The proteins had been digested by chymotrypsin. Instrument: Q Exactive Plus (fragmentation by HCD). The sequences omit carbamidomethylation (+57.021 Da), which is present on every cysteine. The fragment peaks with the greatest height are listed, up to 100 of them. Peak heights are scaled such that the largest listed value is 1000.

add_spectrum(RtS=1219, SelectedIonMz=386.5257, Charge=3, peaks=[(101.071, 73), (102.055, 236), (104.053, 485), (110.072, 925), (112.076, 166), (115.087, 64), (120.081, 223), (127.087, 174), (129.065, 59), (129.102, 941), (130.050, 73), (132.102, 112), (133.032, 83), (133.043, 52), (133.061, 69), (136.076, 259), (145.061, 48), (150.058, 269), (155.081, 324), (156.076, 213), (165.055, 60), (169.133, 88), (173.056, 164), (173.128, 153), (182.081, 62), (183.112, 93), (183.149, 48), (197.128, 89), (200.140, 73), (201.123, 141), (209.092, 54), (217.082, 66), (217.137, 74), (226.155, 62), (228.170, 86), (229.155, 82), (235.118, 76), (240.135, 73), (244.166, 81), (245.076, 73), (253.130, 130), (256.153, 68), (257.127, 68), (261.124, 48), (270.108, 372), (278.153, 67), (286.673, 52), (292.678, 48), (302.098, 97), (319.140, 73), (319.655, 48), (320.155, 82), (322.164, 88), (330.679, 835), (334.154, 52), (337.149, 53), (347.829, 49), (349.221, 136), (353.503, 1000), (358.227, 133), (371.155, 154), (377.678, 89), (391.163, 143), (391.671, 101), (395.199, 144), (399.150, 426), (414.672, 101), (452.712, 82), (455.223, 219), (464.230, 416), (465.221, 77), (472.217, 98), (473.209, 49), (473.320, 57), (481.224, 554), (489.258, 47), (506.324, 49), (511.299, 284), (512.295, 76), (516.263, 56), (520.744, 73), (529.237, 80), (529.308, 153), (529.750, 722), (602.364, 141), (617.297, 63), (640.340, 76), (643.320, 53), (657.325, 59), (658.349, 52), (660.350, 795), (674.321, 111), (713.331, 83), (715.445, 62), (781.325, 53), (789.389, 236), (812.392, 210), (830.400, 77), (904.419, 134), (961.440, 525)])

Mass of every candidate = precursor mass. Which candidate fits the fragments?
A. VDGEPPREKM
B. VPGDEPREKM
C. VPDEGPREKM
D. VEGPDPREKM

Best fit: B
For the b and y ions, the match counts are 5 for A, 12 for B, 8 for C and 6 for D.

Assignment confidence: high
Ion assignments: 102.06 -> imm. E | 104.05 -> imm. M | 150.06 -> y1 | 169.13 -> a2 | 197.13 -> b2 | 226.16 -> a3 | 261.12 -> y2-NH3 | 270.11 -> int PGD | 278.15 -> y2 | 302.10 -> int GDE | 322.16 -> y5-NH3++ | 330.68 -> y5++ | 353.50 -> y9+++ | 395.20 -> y6++ | 399.15 -> int PGDE | 452.71 -> y7++ | 472.22 -> y8-H2O++ | 481.22 -> y8++ | 511.30 -> int PREK | 520.74 -> y9-H2O++ | 529.75 -> y9++ | 643.32 -> y5-NH3 | 660.35 -> y5 | 789.39 -> y6 | 904.42 -> y7 | 961.44 -> y8